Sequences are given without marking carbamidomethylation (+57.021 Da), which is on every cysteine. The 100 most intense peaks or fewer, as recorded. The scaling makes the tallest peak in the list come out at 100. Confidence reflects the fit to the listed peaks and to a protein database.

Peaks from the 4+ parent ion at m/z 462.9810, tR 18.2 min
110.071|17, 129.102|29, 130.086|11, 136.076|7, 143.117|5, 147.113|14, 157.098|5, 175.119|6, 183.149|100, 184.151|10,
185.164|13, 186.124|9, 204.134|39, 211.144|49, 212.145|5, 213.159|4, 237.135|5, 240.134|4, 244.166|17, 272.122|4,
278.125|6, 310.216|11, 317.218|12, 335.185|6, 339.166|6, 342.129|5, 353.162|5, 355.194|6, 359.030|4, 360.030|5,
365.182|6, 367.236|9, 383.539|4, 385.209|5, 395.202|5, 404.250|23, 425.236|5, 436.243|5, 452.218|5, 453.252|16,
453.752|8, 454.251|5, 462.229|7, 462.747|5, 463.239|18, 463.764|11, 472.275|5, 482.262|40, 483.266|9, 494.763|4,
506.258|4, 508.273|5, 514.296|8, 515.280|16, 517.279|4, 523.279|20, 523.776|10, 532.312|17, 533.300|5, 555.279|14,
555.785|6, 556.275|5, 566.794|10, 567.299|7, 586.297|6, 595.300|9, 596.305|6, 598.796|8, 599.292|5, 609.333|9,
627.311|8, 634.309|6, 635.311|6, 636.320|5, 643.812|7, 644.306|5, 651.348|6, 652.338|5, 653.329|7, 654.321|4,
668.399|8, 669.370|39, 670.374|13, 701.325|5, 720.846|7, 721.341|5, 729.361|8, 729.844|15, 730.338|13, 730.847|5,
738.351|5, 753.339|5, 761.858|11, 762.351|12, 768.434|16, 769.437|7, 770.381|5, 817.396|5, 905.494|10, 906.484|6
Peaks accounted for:
y1 +K 147.113
y2 +G 204.134
y3 +L 317.218
y4 +S 404.250
y5 +Q 532.312
y6 +H 669.370
y6++ 335.185
y7 +V 768.434
y8 +H 905.494
y8++ 453.252
y10++ +GM[Oxidation] 555.279
y11++ +S 598.796
y12++ +G 627.311
b2 +PI 211.144
b3 +V 310.216
b4 +G 367.236
b5 +D 482.262
b7 +NG 653.329
y1-H2O 129.102
y1-NH3 130.086
y2-H2O 186.124
y5-H2O 514.296
y5-NH3 515.280
y6-H2O 651.348
y6-NH3 652.338
y10-CH4SO++ 523.279
y11-CH4SO++ 566.794
b7-H2O 635.311
a2 183.149
internal VG 157.098
internal IV-CO 185.164
internal IV 213.159
internal HV 237.135
internal VGD 272.122
internal IVGD 385.209
Imm-H 110.071
a2 isotope 184.151
b2 isotope 212.145
y8++ isotope 453.752
y8++ 2nd isotope 454.251
b5 isotope 483.266
y10-CH4SO++ isotope 523.776
y10++ isotope 555.785
y11-CH4SO++ isotope 567.299
b7-H2O isotope 636.320
y6 isotope 670.374
y7 isotope 769.437
Sequences that fit:
  PIVGDNGSGM[Oxidation]HVHQSLGK (99%)
Calculated mass: 1847.8948 Da
Explained intensity: 66%
Bonds covered: 15 of 17
Residues whose order the peaks leave open: P1-I2, G9-M10

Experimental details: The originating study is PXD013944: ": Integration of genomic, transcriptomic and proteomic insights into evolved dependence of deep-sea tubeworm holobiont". Trophosome proteins extracted, separated by SDS-PAGE, in-gel trypsin digested; LC-MS/MS on LTQ Orbitrap; Mascot search against host and symbiont databases, emPAI quantitation. The sample: organism: Paraescarpia echinospica with endosymbiont; material: trophosome; setting: deep-sea cold seep. For digestion, trypsin was used. The mass spectrometer was LTQ Orbitrap.